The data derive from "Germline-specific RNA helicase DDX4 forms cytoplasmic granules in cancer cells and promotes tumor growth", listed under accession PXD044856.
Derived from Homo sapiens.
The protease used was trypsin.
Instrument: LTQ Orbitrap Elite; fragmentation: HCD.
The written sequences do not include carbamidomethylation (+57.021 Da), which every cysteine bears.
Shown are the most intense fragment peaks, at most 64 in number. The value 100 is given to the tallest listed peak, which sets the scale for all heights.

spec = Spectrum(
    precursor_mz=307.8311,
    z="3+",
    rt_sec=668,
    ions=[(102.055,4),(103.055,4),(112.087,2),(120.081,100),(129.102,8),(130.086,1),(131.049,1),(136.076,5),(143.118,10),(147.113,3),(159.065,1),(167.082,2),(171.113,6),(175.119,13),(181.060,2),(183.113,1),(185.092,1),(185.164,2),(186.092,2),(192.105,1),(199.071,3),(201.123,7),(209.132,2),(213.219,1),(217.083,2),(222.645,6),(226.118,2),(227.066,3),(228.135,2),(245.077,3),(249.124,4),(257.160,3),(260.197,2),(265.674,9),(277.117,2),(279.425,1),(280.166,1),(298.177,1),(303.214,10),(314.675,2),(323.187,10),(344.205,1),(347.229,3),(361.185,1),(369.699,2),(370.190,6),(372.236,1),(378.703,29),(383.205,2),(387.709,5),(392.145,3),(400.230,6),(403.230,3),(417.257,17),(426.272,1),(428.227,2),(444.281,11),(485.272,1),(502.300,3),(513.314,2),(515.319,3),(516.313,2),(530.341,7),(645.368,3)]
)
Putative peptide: FEDLNKR
How sure: very strong
Lower-ranked matches: none close
Modified residues: none | Calculated mass: 920.4716 Da | Cleavages seen: 6 of 6 | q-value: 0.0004 | Neutral mass: 920.471 Da
Labelled peaks: 102.055 is imm E; 112.087 is imm R-NH3; 120.081 is imm F; 175.119 is y1; 209.132 is y3^2+; 217.083 is ED-CO internal; 227.066 is ED-H2O internal; 228.135 is LN internal; 245.077 is ED internal; 249.124 is a2; 257.160 is y4-NH3^2+; 265.674 is y4^2+; 277.117 is b2; 303.214 is y2; 314.675 is y5-NH3^2+; 323.187 is y5^2+; 378.703 is y6-H2O^2+; 387.709 is y6^2+; 392.145 is b3; 400.230 is y3-NH3; 417.257 is y3; 513.314 is y4-NH3; 530.341 is y4; 645.368 is y5